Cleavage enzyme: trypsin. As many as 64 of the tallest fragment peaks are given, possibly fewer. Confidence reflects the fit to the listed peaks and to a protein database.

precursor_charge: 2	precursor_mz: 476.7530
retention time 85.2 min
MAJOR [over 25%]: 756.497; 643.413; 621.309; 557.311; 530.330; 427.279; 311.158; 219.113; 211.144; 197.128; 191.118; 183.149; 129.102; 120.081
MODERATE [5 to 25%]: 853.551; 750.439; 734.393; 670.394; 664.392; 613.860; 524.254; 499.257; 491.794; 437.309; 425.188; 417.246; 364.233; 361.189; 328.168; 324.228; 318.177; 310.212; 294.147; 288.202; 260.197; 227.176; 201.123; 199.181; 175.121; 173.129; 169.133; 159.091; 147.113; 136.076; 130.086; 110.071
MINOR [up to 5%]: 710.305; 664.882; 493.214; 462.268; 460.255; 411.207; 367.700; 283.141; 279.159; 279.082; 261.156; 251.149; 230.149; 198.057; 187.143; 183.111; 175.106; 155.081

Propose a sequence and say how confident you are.
* AFLPVMM(ox)K, probability 0.95

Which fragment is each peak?
147.113 = y1 +K | 294.147 = y2 +M(ox) | 425.188 = y3 +M | 524.254 = y4 +V | 621.309 = y5 +P | 311.158 = y5++ | 734.393 = y6 +L | 367.700 = y6++ | 219.113 = b2 +AF | 129.102 = y1-H2O | 130.086 = y1-NH3 | 230.149 = y2-CH4SO | 361.189 = y3-CH4SO | 460.255 = y4-CH4SO | 557.311 = y5-CH4SO | 279.159 = y5-CH4SO++ | 670.394 = y6-CH4SO | 191.118 = a2 | 169.133 = int PV-CO | 183.149 = int LP-CO | 197.128 = int PV | 211.144 = int LP | 279.082 = int MM(ox) | 310.212 = int LPV | 328.168 = int PVM | 120.081 = imm F

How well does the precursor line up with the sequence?
We calculate m/z 476.7534, so the error is -0.8 ppm.